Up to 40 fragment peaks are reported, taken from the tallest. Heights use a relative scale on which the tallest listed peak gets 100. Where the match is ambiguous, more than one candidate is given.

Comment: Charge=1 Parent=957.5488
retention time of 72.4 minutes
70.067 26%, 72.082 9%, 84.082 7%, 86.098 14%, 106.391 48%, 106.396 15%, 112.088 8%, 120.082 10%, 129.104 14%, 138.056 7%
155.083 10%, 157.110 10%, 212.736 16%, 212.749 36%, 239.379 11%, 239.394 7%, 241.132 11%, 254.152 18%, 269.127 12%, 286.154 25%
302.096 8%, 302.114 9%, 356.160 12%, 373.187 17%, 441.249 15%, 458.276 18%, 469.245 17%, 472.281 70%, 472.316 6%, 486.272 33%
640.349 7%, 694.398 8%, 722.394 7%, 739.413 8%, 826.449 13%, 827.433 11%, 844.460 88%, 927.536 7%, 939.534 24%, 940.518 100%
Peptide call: RESIPGVSL (prob. 99%)
Modifications: none; Formula: C41H72N12O14; Theoretical neutral mass: 956.5291 Da; Mass error: +13.0 ppm; Share of listed intensity explained: 53%; Backbone bonds with an ion: 6 of 8; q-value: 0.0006; From protein: Mitochondrial tRNA methylthiotransferase CDK5RAP1 (CDK5RAP1, Q96SZ6); Residues: 430-438; Protein's organism: Homo sapiens
Fragment ions: precursor-NH3 (940.518); y5 (472.281); b4 (486.272); imm(P) (70.067); b2 (286.154); precursor-H2O (939.534); a4 (458.276); internal-PGV (254.152); b4-NH3 (469.245); b3 (373.187); imm(L/I) (86.098); b8 (826.449); internal-PG (155.083); imm(V) (72.082); imm(R-NH3) (112.088); b7 (739.413); b6 (640.349); b7-NH3 (722.394)

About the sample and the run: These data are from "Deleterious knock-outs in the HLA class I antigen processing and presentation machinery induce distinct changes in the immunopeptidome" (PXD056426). The sample was sourced from Homo sapiens. Experimental condition: strain: HAP1; material: cultured cells; extract: HLA class I immunopeptides (W6/32 immunoprecipitation). These peptides were analyzed without prior protease digestion. The spectra come from Q Exactive HF, and fragmentation was by HCD.